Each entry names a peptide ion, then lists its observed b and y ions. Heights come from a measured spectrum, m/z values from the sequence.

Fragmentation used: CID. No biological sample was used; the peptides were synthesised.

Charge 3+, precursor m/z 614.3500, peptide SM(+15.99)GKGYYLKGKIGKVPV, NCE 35
215.139 186 y2
235.075 13 b2
239.110 2 b5++
250.166 1 y5++
292.096 4 b3
306.708 1 y6++
314.207 31 y3
370.755 5 y7++
399.266 35 y8++
402.173 3 b7++
420.191 11 b4
442.302 5 y4
463.313 29 y9++
477.213 7 b5
499.324 34 y5
519.855 15 y10++
522.763 12 b9++
551.273 27 b10++
601.387 9 y11++
640.276 19 b6
671.863 45 b12++
700.374 18 b13++
711.429 95 y13++
740.503 23 y7
764.421 95 b14++
775.477 20 y14++
797.524 85 y8
803.339 30 b7
803.988 159 y15++
813.955 999 b15++
862.482 10 b16++
877.505 1 y16++
916.423 73 b8
925.619 17 y9
1038.703 2 y10
1044.518 29 b9
1101.540 3 b10
1201.767 1 y11
1229.635 2 b11
1342.719 1 b12
1399.740 1 b13
1527.835 1 b14

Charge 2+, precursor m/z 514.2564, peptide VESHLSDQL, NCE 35
227.108 14 b4++
229.118 115 b2
260.160 86 y2
283.650 8 b5++
316.150 20 b3
327.166 9 b6++
375.187 48 y3
384.680 149 b7++
400.201 24 y7++
448.709 999 b8++
453.209 53 b4
462.219 63 y4
464.722 44 y8++
566.293 113 b5
575.304 37 y5
653.325 106 b6
712.362 22 y6
768.352 305 b7
799.394 191 y7
896.411 255 b8
928.437 26 y8

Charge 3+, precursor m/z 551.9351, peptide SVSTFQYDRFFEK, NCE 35
187.108 999 b2
212.116 7 y3++
274.140 86 b3
276.155 6 y2
285.650 4 y4++
363.700 31 y5++
375.187 30 b4
421.214 33 y6++
423.224 34 y3
502.745 83 y7++
522.256 133 b5
542.757 162 b9++
566.775 154 y8++
570.292 12 y4
616.291 22 b10++
640.309 597 y9++
650.314 27 b6
690.833 785 y10++
754.346 20 b12++
783.883 80 y12++
813.378 3 b7
841.420 12 y6
928.405 35 b8
1004.484 3 y7
1084.506 1 b9
1132.542 1 y8